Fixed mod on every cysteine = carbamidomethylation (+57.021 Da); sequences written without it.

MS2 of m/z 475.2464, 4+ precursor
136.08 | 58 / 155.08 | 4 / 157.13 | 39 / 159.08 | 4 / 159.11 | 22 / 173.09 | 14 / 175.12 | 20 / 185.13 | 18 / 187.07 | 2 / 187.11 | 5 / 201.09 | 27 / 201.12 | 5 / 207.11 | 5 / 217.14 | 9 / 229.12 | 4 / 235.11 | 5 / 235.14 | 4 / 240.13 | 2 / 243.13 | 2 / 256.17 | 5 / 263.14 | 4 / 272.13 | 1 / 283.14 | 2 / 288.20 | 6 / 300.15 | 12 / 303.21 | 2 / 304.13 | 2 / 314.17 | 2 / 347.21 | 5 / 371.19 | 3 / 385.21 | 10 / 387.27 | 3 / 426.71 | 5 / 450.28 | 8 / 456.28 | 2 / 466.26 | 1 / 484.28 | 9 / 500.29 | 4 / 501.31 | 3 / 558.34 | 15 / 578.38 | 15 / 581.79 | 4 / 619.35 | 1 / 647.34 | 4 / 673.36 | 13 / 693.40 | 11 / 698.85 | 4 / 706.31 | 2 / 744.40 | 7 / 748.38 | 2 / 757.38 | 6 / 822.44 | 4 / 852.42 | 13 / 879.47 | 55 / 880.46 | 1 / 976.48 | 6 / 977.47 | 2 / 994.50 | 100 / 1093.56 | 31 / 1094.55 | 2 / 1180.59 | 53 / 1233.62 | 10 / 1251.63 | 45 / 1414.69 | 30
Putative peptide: ALAEVYASVDGEDKFKR
Posterior probability: 99%
PTMs: none | Elemental formula: C84H132N22O28 | Calculated mass: 1896.9581 Da | Error: -0.9 ppm | Share of listed intensity explained: 87% | Bond coverage: 15 of 16 | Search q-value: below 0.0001 | Species: Sordaria macrospora | Measured neutral mass: 1896.956 Da
Assignments: 175.12 y1, 303.21 y2, 450.28 y3, 578.38 y4, 693.40 y5, 347.21 y5++, 822.44 y6, 879.47 y7, 994.50 y8, 1093.56 y9, 1180.59 y10, 1251.63 y11, 1414.69 y12, 757.38 y13++, 185.13 b2, 256.17 b3, 385.21 b4, 484.28 b5, 647.34 b6, 976.48 y8-H2O, 977.47 y8-NH3, 581.79 y10-H2O++, 1233.62 y11-H2O, 698.85 y12-H2O++, 748.38 y13-H2O++, 157.13 a2, 456.28 a5, 159.08 int(AS), 159.11 int(SV-CO), 173.09 int(AE-CO), 187.07 int(GE), 187.11 int(SV), 201.09 int(AE), 201.12 int(EV-CO), 207.11 int(YA-CO), 229.12 int(EV), 235.11 int(YA), 235.14 int(VY-CO), 263.14 int(VY), 272.13 int(VDG), 300.15 int(AEV), 314.17 int(LAE), 136.08 imm Y
Probably co-isolated: IKFYQADGNVLR, 3+, precursor 475.26. Ions: 288.20 y2, 387.27 y3, 501.31 y4, 558.34 y5, 673.36 y6, 744.40 y7

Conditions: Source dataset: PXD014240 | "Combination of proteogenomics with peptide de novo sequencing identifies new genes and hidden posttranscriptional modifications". Derived from Sordaria macrospora. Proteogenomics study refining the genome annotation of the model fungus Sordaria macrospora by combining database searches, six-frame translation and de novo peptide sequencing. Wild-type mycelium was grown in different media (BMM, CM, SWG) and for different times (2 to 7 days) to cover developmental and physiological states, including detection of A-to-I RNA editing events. The sample: strain: R19027 (wild type); genotype: wild type; genome: PRJNA391581; material: mycelium; time: 7 days; medium: BMM liquid medium; method: trypsin digestion, pH 8. The enzyme used for digestion was trypsin.